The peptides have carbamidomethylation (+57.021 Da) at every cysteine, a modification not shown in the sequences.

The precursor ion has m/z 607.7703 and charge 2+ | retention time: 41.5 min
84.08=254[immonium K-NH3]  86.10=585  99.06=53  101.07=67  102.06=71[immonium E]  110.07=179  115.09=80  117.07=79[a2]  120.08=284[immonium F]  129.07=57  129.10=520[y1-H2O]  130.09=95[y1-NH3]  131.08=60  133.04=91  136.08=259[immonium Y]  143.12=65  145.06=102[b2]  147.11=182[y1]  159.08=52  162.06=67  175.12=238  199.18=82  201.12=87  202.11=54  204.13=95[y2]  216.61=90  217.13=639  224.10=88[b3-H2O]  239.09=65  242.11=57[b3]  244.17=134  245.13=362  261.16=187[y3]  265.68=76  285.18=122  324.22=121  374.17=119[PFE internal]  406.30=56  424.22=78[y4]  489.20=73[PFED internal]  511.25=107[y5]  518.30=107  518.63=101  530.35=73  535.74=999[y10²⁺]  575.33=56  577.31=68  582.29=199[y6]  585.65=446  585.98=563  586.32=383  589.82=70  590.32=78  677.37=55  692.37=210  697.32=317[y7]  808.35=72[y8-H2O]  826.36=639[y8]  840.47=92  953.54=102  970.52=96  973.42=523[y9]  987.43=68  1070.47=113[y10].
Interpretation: GSPFEDASYGGK (99%)
Chemical formula: C53H75N13O20
Calculated mass: 1213.5251 Da
Matched intensity: 48%
Source protein: Malic enzyme NAD-binding domain-containing protein (Esi_0061_0053, D8LQY2)
Organism: Ectocarpus siliculosus
Order taken from the database: G1-S2

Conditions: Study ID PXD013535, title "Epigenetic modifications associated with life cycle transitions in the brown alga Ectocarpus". Material from Ectocarpus siliculosus was analysed. Conditions of this sample: strain: Ec32; material: histones from isolated nuclei; extract: acid-extracted histones, SDS-PAGE gel band, protease digest. The sample was digested using trypsin. The mass spectrometer used was Q Exactive HF-X, with HCD as the fragmentation method.